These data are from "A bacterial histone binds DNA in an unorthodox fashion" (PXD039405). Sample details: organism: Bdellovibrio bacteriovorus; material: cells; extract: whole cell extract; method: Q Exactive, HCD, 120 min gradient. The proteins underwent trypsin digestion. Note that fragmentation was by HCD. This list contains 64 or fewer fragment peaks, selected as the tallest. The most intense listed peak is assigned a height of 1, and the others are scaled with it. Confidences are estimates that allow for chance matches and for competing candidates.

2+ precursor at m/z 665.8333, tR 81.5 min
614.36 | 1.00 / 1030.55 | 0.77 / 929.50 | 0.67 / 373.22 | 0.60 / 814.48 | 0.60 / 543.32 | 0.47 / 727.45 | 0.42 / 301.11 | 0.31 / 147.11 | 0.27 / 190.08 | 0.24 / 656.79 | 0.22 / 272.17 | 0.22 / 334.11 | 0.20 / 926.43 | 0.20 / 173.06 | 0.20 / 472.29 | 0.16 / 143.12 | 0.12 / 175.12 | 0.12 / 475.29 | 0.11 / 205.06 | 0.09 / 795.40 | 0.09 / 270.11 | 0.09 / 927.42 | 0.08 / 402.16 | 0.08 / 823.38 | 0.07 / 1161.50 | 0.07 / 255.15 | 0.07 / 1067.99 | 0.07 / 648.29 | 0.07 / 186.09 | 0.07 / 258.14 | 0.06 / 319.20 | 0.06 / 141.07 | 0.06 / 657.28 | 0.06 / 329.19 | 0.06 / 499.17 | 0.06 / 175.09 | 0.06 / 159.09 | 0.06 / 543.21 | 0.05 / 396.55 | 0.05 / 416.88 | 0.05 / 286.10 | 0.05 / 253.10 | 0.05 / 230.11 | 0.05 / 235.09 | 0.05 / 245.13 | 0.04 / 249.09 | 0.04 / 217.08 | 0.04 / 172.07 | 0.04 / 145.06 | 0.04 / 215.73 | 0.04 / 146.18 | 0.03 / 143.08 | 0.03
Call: DGQTDSLAAVTPR
Est. probability: 0.99
Modifications: none | Monoisotopic mass: 1329.6525 Da | Mass error: -0.3 ppm | Bond coverage: 11 of 12 | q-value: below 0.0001 | Species: Bdellovibrio bacteriovorus | Neutral mass: 1329.652 Da | Stretches of unproven order: D1-G2
Marked peaks:
143.08,int AA
145.06,a2
173.06,b2
175.12,y1
186.09,int GQ
217.08,int TD
230.11,int QT
255.15,y2-17
272.17,y2
301.11,b3
373.22,y3
402.16,b4
472.29,y4
499.17,b5-18
543.32,y5
614.36,y6
727.45,y7
814.48,y8
929.50,y9
1030.55,y10